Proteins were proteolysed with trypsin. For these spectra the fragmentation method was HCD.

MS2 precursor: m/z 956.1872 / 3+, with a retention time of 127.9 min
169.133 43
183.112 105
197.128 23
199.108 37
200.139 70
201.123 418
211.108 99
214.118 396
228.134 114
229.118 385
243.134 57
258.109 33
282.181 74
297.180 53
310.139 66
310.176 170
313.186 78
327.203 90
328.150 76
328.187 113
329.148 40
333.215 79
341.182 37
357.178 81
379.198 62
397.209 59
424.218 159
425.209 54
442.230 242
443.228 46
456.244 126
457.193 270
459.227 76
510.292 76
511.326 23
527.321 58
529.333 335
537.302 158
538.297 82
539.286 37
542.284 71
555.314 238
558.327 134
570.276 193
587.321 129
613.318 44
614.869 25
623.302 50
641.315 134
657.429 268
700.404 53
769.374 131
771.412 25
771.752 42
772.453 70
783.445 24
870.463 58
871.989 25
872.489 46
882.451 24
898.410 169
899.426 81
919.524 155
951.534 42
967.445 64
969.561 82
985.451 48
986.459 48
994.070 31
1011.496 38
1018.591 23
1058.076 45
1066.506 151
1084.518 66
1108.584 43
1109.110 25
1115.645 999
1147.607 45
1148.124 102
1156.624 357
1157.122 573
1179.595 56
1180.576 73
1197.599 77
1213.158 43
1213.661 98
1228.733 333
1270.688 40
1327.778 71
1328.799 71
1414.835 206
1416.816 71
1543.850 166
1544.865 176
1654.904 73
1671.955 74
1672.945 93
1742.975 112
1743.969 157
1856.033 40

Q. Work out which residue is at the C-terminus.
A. Lysine, K.

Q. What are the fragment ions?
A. 333.215: y3, 529.333: y5, 657.429: y6, 772.453: y7, 919.524: y8, 1018.591: y9, 1115.645: y10, 558.327: y10^2, 1228.733: y11, 614.869: y11^2, 1414.835: y13, 1742.975: y16, 871.989: y16^2, 1856.033: y17, 1156.624: y21^2, 1213.158: y22^2, 229.118: b2, 328.187: b3, 442.230: b4, 555.314: b5, 882.451: b8, 1011.496: b9, 511.326: y5-18, 1654.904: y15-17, 1147.607: y21-18^2, 211.108: b2-18, 310.176: b3-18, 424.218: b4-18, 537.302: b5-18, 201.123: a2, 527.321: a5, 169.133: int. PV-28, 197.128: int. PV, 199.108: int. PT, 200.139: int. NL-28, 214.118: int. VN, 228.134: int. NL, 243.134: int. EL, 258.109: int. QE, 310.139: int. PTE-18, 313.186: int. VVN, 327.203: int. VNL, 328.150: int. PTE, 329.148: int. AQE, 341.182: int. DKP, 457.193: int. PTEE, 459.227: int. PVFD, 570.276: int. PTEEL, 587.321: int. PVFDK, 641.315: int. PTEELA, 872.489: y16^2 13C, 1157.122: y21^2 13C, 1213.661: y22^2 13C, 1743.969: y16 13C

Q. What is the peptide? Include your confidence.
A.
- EVVNLPTEELAQESVLPVFDKPVSVK (confidence 99%)

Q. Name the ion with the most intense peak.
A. m/z 1115.645: y10, the last 10 residues (PVFDKPVSVK), charge 1+.

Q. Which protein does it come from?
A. Outer membrane beta-barrel domain-containing protein (B9G79_14360, A0A1Z3NB15, Bdellovibrio bacteriovorus), residues 25 to 50.